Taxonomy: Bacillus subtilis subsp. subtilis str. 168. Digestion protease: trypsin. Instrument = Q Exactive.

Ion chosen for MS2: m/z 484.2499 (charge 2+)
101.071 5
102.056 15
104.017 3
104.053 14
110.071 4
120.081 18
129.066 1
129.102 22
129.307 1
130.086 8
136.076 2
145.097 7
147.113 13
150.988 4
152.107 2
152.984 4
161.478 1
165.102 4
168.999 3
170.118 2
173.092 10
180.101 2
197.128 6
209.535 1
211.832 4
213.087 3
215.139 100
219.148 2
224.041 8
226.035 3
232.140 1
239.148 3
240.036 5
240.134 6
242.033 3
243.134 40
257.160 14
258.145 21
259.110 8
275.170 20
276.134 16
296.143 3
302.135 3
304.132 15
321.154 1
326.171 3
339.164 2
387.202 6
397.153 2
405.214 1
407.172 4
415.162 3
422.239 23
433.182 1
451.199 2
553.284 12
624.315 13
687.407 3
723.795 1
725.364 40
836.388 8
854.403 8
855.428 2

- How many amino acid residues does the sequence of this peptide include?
  Residues: 8.

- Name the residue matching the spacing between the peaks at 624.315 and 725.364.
  The two peaks differ by 101.049; this matches threonine (T), residue mass 101.048.

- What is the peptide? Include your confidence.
  LETAMFQK
Est. probability: 0.99

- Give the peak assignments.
  215.14 -> a2, 243.13 -> b2, 725.36 -> y6, 422.24 -> y3, 129.10 -> y1-H2O, 258.15 -> y2-NH3, 275.17 -> y2, 120.08 -> F immonium, 276.13 -> int(FQ), 102.06 -> E immonium, 304.13 -> int(TAM), 257.16 -> y2-H2O, 104.05 -> M immonium, 147.11 -> y1, 624.32 -> y5, 553.28 -> y4, 173.09 -> int(TA), 836.39 -> y7-H2O, 130.09 -> y1-NH3, 854.40 -> y7, 145.10 -> int(TA-CO), 101.07 -> Q immonium, 407.17 -> int(MFQ), 302.14 -> int(ETA), 326.17 -> b3-H2O, 451.20 -> int(TAMF), 405.21 -> y3-NH3

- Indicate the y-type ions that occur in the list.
  y1, y2, y3, y4, y5, y6 and y7.

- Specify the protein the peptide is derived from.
  Putative cysteine ligase BshC (bshC, P55342), residues 240 to 247.

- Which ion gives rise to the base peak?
  Identity of m/z 215.139: a2 - the first 2 residues (LE), charge 1+, minus CO.

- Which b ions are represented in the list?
  b2.